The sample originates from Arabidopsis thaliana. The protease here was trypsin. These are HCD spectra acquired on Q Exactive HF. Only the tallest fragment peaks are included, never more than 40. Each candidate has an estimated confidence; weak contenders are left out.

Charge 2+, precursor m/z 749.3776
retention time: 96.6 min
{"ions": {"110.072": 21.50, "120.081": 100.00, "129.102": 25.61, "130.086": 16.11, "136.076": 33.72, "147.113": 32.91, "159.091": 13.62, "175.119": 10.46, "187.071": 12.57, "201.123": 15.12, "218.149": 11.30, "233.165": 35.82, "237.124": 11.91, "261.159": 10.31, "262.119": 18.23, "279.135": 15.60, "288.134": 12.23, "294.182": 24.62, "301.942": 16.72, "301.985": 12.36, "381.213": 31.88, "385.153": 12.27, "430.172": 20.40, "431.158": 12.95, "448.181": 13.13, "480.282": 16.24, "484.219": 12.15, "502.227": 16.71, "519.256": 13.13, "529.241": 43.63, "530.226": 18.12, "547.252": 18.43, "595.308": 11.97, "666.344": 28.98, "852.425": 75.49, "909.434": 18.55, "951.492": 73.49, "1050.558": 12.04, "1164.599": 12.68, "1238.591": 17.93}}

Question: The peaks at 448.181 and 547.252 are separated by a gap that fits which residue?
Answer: Gap of 99.071 observed, consistent with residue mass 99.068 for valine (V).

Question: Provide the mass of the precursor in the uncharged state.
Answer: M = (m/z − 1.00728) × 2 = 1496.741 Da.

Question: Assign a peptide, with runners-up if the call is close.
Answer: EGFNVVWADVYAK - fairly high, 90%

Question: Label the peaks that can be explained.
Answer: 147.113 y1, 218.149 y2, 381.213 y3, 480.282 y4, 595.308 y5, 666.344 y6, 852.425 y7, 951.492 y8, 1050.558 y9, 1164.599 y10, 187.071 b2, 448.181 b4, 547.252 b5, 129.102 y1-H2O, 130.086 y1-NH3, 201.123 y2-NH3, 430.172 b4-H2O, 431.158 b4-NH3, 529.241 b5-H2O, 530.226 b5-NH3, 519.256 a5, 262.119 internal FN, 120.081 imm(F), 136.076 imm(Y), 159.091 imm(W)